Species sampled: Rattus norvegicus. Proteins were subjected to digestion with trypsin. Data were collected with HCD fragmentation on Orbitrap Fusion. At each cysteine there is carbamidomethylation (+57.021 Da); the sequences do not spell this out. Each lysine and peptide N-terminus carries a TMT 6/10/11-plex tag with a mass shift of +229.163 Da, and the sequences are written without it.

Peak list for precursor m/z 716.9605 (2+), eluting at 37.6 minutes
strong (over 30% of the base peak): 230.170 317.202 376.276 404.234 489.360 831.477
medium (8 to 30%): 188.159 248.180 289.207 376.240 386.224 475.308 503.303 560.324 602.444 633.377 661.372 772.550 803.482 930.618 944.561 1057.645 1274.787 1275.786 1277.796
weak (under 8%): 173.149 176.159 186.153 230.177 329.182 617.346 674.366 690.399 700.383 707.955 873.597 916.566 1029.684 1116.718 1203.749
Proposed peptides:
* SSVGTGLLLK (prob. 0.99)
Elemental formula: C59[13C]8H119N13[15N]2O18
Calculated mass: 1431.9067 Da
Precursor error: -0.1 ppm
Cleavages seen: 8 of 9
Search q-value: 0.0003
Protein: Transferrin receptor protein 1 (Tfrc, Q99376)
Residues: 420-429
Precursor neutral mass: 1431.906 Da
Interpreted peaks: 376.276 (y1) | 489.360 (y2) | 602.444 (y3) | 772.550 (y5) | 873.597 (y6) | 930.618 (y7) | 1029.684 (y8) | 1116.718 (y9) | 317.202 (b1) | 404.234 (b2) | 503.303 (b3) | 560.324 (b4) | 661.372 (b5) | 831.477 (b7) | 944.561 (b8) | 1057.645 (b9) | 386.224 (b2-H2O) | 700.383 (b6-H2O) | 289.207 (a1) | 376.240 (a2) | 475.308 (a3) | 633.377 (a5) | 803.482 (a7) | 916.566 (a8) | 707.955 (precursor-H2O 2+) | 329.182 (int. GTGL) | 230.170 (whole tag)